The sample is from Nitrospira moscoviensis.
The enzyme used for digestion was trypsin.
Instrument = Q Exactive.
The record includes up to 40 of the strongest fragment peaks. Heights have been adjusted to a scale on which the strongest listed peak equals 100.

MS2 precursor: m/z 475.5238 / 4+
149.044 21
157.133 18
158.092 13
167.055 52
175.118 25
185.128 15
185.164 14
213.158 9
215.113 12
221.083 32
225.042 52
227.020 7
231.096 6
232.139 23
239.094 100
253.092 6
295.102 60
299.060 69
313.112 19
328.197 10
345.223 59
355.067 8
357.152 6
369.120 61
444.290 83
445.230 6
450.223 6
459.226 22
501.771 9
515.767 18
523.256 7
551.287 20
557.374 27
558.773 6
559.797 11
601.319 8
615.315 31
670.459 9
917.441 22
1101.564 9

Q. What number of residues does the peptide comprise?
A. Its length is 17 residues.

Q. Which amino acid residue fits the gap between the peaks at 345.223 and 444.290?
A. For a gap of 99.067, the match is valine (V), with residue mass 99.068.

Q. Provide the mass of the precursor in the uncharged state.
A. 1898.066 Da, the result of (m/z minus 1.00728) times 4.

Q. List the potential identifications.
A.
1. LATELHDHLAQLLVLGR [0.99]

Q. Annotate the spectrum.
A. 175.118 y1, 232.139 y2, 345.223 y3, 444.290 y4, 557.374 y5, 670.459 y6, 185.128 b2, 917.441 b8, 459.226 b8(2+), 515.767 b9(2+), 1101.564 b10, 551.287 b10(2+), 615.315 b11(2+), 158.092 y1-NH3, 215.113 y2-NH3, 328.197 y3-NH3, 450.223 b8-H2O(2+), 157.133 a2, 185.164 internal LV-CO, 213.158 internal LV, 231.096 internal TE, 253.092 internal HD

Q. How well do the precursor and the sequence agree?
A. Calc. m/z 475.5257, error -4.0 ppm.

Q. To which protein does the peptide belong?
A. Putative Histidine kinase family (NITMOv2_2701, A0A0K2GER9), residues 299 to 315.

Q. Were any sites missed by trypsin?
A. No site was missed.

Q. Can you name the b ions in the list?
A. b2, b8, b9, b10 and b11.